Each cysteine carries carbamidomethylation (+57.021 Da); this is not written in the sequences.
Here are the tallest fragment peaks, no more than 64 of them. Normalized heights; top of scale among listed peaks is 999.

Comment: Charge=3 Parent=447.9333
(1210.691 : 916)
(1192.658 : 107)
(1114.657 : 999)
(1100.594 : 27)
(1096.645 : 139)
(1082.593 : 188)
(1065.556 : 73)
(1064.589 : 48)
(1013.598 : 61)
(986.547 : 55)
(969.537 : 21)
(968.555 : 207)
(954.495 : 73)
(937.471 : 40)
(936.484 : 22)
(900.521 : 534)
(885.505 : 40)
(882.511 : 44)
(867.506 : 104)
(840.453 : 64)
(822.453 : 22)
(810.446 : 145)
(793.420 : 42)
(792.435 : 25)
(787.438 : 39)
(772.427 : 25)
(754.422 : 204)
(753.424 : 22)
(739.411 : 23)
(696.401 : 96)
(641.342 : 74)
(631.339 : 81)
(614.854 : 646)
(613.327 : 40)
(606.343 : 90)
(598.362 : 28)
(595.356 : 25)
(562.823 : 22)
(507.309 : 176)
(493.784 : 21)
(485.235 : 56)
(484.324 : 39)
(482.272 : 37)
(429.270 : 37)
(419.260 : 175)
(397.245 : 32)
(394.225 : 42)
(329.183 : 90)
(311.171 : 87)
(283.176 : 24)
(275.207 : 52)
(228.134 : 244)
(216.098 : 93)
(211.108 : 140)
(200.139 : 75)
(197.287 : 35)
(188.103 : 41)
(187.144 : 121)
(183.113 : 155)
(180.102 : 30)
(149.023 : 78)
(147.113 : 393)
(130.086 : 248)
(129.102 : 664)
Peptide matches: {"INTLIRPDGSKK": "99%"}
PTMs: none
Calculated mass: 1340.7776 Da
Backbone bonds with an ion: 9 of 11
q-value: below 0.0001
Protein: Large ribosomal subunit protein uL23 N-terminal domain-containing protein (SMACR_07091, A0A8S8ZJ41)
Interpreted peaks: y1-H2O (129.102), y1-NH3 (130.086), y1 (147.113), int. NT-CO (188.103), a2 (200.139), b2-NH3 (211.108), int. NT (216.098), b2 (228.134), y2 (275.207), b3-H2O (311.171), b3 (329.183), y7²⁺ (394.225), y4 (419.260), b9-NH3²⁺ (482.272), int. TLIR (484.324), int. PDGSK (485.235), y9²⁺ (507.309), y11-NH3²⁺ (606.343), y6-H2O (613.327), y11²⁺ (614.854), y6 (631.339), y7 (787.438), y8-H2O (882.511), y8 (900.521), y9 (1013.598), y10-H2O (1096.645), y10 (1114.657), y11-H2O (1210.691)

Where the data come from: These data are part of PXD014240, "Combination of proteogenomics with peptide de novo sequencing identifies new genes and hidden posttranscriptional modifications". Organism(s): Sordaria macrospora. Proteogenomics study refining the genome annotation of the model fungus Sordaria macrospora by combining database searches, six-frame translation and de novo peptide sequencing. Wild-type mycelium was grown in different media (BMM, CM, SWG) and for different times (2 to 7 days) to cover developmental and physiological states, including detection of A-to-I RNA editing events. Recorded for this sample: strain: R19027 (wild type); genotype: wild type; genome: PRJNA391581; material: mycelium; time: 7 days; medium: BMM liquid medium; method: trypsin digestion, pH 8. Proteolysis: trypsin.